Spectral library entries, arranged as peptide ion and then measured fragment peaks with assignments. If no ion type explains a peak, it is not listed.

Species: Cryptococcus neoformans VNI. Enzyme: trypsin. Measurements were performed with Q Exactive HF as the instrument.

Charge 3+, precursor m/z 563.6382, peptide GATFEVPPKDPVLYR
70.066	30	imm(P)
72.081	40	imm(V)
74.061	15	imm(T)
84.045	9	imm(E-H2O)
84.081	6	imm(K-NH3)
86.097	100	imm(L/I)
101.071	23	a_2
120.081	20	imm(F)
129.066	15	b_2
136.076	11	imm(Y)
175.119	7	y_1
185.165	14	VL-CO internal
213.160	13	VL internal
221.128	14	TF-CO internal
230.113	10	b_3
249.123	8	TF internal
277.117	5	FE internal
323.207	6	PPK internal
378.165	7	TFE internal
438.234	10	PPKD internal
451.265	7	y_3
542.810	43	y_9++
587.279	6	b_6-H2O
592.344	6	y_10++
647.387	14	y_5
730.399	6	y_12++
Estimated probability: 0.99